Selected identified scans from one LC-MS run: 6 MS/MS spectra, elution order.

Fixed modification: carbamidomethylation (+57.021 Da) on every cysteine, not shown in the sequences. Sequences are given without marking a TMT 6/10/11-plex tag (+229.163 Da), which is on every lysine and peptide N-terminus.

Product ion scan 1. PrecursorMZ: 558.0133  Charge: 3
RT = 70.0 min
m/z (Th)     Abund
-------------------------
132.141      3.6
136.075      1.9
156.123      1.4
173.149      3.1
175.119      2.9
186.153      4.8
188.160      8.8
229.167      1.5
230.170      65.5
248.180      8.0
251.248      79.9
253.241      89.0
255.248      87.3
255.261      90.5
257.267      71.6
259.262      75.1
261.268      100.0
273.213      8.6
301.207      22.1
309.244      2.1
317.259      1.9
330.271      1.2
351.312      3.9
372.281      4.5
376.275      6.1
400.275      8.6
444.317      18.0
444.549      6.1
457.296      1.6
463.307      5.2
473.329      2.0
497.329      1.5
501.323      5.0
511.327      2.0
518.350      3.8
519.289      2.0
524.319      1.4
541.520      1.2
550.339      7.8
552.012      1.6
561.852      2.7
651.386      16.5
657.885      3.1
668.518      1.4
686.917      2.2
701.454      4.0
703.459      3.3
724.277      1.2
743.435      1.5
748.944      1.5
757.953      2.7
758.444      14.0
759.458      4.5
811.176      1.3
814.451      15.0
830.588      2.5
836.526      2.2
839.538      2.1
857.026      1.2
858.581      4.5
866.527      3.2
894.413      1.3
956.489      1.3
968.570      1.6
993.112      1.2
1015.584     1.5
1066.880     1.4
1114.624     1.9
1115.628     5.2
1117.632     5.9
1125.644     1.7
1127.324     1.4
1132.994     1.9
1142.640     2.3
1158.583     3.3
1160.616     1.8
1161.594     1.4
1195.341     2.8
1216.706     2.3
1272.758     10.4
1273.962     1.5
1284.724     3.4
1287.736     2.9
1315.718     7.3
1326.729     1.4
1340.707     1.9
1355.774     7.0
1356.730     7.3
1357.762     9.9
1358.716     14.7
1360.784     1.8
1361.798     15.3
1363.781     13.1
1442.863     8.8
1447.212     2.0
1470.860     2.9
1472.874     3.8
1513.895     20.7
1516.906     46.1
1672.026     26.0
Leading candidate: AVTKYTSSK
Match probability: 0.90
Measured neutral mass: 1671.018 Da
Fragment ions: 230.17 -> whole tag, 1672.03 -> p, 301.21 -> b1, 651.39 -> y4, 814.45 -> y5, 1272.76 -> y7, 400.28 -> b2, 273.21 -> a1, 550.34 -> y3, 376.28 -> y1, 463.31 -> y2, 501.32 -> b3, 858.58 -> b4, 372.28 -> a2, 561.85 -> b6++, 830.59 -> a4, 473.33 -> a3, 511.33 -> b5++, 136.08 -> imm Y, 552.01 -> p-H2O+++

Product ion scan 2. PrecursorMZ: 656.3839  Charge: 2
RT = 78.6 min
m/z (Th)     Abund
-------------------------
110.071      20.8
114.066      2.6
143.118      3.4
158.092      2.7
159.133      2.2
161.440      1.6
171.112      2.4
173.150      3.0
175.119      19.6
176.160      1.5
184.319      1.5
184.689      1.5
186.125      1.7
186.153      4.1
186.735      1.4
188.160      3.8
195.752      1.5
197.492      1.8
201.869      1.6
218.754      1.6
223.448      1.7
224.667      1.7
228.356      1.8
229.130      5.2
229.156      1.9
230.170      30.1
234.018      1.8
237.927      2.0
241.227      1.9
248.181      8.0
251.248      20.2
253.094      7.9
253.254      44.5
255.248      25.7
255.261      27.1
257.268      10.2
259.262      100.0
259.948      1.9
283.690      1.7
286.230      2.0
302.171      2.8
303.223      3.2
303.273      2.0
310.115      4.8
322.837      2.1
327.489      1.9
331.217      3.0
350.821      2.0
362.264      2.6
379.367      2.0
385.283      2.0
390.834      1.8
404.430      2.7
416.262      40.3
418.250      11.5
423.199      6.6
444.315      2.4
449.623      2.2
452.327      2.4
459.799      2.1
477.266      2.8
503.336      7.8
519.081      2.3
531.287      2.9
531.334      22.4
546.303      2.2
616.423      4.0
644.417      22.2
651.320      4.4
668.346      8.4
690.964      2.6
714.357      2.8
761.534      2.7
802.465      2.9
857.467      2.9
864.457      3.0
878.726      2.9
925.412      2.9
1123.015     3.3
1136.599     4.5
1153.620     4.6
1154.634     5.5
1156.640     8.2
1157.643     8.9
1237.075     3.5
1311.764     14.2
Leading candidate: TSLIHDGLAR
Match probability: 0.99
Measured neutral mass: 1310.753 Da
Fragment ions: 416.26 -> y4, 230.17 -> whole tag, 531.33 -> b3, 644.42 -> b4, 110.07 -> imm H, 175.12 -> y1, 1311.76 -> p, 418.25 -> b2, 668.35 -> y6, 503.34 -> a3, 423.20 -> internal IHDG, 229.13 -> y2-NH3, 310.12 -> internal HDG, 651.32 -> y6-NH3, 616.42 -> a4, 303.22 -> a1, 331.22 -> b1, 531.29 -> y5, 477.27 -> b7++, 158.09 -> y1-NH3

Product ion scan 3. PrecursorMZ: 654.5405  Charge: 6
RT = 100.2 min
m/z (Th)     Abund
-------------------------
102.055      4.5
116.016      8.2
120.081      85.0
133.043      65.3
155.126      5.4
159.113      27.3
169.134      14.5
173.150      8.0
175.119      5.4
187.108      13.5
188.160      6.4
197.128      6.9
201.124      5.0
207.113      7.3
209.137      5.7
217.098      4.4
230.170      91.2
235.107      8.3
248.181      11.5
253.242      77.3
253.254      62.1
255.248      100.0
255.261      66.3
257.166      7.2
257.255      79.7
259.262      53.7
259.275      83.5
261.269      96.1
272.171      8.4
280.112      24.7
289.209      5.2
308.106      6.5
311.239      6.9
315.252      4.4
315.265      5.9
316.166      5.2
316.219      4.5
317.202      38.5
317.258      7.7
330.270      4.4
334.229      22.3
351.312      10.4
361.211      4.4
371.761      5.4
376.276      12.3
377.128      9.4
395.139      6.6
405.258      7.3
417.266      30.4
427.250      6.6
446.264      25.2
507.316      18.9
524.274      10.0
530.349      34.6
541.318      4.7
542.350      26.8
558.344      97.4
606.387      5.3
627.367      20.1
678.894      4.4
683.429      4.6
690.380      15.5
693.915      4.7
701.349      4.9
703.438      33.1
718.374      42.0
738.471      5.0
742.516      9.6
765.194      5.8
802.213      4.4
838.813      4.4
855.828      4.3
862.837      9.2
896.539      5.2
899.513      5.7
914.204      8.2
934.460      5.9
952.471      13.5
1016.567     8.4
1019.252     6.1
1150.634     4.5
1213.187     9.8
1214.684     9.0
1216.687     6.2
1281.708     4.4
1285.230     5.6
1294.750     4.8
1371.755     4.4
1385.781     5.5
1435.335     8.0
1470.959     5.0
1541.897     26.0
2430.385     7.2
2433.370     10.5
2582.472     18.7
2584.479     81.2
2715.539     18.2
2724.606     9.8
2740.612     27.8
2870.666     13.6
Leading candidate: SQICFSVEPVKECKPGCKEIKPR
Match probability: 0.90
Measured neutral mass: 3921.199 Da
Fragment ions: 558.34 -> b3, 230.17 -> whole tag, 120.08 -> imm F, 133.04 -> imm C(cam), 718.37 -> b4, 317.20 -> b1, 530.35 -> a3, 417.27 -> a2, 690.38 -> a4, 952.47 -> b6, 2724.61 -> y15-H2O, 742.52 -> y4, 377.13 -> internal CFS-H2O, 272.17 -> y2, 427.25 -> b2-H2O, 395.14 -> internal CFS, 934.46 -> b6-H2O, 371.76 -> y4++, 175.12 -> y1, 289.21 -> a1, 701.35 -> b4-NH3, 541.32 -> b3-NH3, 683.43 -> internal EPVK, 102.06 -> imm E

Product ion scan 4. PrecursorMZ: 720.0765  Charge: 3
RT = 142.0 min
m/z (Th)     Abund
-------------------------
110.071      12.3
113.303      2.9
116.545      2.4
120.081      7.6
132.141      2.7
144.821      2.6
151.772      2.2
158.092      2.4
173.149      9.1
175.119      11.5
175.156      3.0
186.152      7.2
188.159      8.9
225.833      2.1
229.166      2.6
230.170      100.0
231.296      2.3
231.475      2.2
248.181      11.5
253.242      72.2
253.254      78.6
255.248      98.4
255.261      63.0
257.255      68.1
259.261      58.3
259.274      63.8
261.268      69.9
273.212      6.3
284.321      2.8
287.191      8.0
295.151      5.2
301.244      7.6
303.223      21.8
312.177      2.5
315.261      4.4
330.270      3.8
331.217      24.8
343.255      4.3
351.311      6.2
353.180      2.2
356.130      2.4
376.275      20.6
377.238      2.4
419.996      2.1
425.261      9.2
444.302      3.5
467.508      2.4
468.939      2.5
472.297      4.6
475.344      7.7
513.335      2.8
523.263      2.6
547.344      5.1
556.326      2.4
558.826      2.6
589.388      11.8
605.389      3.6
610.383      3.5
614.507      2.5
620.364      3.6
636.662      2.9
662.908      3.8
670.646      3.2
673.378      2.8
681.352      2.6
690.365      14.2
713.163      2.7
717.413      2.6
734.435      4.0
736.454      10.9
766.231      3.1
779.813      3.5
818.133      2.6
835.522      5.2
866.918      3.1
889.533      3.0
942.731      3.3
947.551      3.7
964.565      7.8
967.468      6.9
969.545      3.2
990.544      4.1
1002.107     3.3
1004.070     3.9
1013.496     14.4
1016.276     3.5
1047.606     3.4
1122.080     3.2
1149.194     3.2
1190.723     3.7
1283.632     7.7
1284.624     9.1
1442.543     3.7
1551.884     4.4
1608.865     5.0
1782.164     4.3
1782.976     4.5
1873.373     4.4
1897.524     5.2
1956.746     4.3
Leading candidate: TPFDKM(ox)EVFNVK
Match probability: 0.90
Measured neutral mass: 2157.208 Da
Fragment ions: 230.17 -> whole tag, 331.22 -> b1, 303.22 -> a1, 376.28 -> y1, 690.37 -> b4, 589.39 -> y3, 736.45 -> y4, 964.57 -> y6, 475.34 -> y2, 120.08 -> imm F, 835.52 -> y5, 547.34 -> a3, 1047.61 -> y7-CH4SO

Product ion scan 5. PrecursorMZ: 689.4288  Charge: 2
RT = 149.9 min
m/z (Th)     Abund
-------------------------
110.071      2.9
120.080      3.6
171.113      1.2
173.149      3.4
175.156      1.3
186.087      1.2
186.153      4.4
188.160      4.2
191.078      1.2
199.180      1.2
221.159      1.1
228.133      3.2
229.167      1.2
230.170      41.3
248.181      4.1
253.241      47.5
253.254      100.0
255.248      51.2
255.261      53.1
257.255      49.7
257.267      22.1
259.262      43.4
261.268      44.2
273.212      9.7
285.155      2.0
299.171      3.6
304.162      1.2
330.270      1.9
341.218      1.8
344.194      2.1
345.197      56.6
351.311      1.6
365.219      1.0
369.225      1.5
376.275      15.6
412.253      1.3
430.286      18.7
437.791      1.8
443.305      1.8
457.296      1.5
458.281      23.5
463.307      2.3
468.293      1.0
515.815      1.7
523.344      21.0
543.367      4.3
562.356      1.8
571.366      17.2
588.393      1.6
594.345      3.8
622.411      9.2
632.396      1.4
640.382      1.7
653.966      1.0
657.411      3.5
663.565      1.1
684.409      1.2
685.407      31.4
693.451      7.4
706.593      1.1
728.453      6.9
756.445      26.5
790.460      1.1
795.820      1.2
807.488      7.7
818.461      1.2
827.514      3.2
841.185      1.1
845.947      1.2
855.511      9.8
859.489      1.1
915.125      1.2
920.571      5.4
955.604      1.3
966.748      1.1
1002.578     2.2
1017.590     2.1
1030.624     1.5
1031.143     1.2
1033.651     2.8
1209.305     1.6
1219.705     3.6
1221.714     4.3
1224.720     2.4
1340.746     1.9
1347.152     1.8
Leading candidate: DILNAVFK
Match probability: 0.99
Measured neutral mass: 1376.843 Da
Fragment ions: 345.20 -> b1, 230.17 -> whole tag, 685.41 -> b4, 756.45 -> b5, 458.28 -> b2, 523.34 -> y2, 430.29 -> a2, 571.37 -> b3, 376.28 -> y1, 855.51 -> b6, 622.41 -> y3, 807.49 -> y5, 693.45 -> y4, 728.45 -> a5, 920.57 -> y6, 543.37 -> a3, 120.08 -> imm F, 299.17 -> internal LNA, 657.41 -> a4, 827.51 -> a6, 1033.65 -> y7, 1002.58 -> b7, 285.16 -> internal NAV, 341.22 -> internal ILN, 412.25 -> internal ILNA, 790.46 -> y5-NH3

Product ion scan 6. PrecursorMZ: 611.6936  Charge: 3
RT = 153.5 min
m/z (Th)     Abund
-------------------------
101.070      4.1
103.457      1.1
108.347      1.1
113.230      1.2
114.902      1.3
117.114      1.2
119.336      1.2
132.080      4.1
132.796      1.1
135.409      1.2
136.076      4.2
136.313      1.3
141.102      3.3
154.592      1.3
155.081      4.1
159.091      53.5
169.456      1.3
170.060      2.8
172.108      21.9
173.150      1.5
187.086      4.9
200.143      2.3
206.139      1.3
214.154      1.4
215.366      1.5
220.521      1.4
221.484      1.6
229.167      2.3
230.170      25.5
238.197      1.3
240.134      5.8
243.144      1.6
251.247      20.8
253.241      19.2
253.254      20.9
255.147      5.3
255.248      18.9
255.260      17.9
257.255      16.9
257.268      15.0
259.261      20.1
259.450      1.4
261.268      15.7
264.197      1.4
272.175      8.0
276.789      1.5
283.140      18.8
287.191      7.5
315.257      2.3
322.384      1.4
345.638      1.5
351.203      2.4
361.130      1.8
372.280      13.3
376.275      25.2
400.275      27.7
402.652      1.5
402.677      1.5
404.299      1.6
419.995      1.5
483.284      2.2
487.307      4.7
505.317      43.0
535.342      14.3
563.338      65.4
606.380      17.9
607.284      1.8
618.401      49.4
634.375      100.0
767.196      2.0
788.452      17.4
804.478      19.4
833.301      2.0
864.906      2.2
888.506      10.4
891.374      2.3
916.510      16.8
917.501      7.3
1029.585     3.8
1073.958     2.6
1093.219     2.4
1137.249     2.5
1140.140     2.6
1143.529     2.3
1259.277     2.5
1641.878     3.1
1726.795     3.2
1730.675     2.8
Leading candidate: GLYAPGQLWLEK
Match probability: 0.99
Measured neutral mass: 1832.059 Da
Fragment ions: 634.38 -> b4, 563.34 -> b3, 159.09 -> imm W, 618.40 -> y3, 505.32 -> y2, 400.28 -> b2, 230.17 -> whole tag, 376.28 -> y1, 804.48 -> y4, 283.14 -> internal PGQ, 606.38 -> a4, 788.45 -> b6, 916.51 -> b7, 535.34 -> a3, 372.28 -> a2, 888.51 -> a7, 287.19 -> b1, 487.31 -> y2-H2O, 136.08 -> imm Y, 155.08 -> internal PG, 101.07 -> imm Q, 1029.59 -> b8

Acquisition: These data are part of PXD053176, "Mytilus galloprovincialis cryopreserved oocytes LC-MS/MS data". The analysed material came from Mytilus galloprovincialis. Sample conditions: material: oocytes; multiplexed conditions: seawater control, DMSO 1.5 M, ethylene glycol 1.5 M, each cryoprotectant with flash freezing or monitored slow freezing; fraction: 7. Proteins were proteolysed with trypsin. Acquisition instrument: LTQ Orbitrap Elite.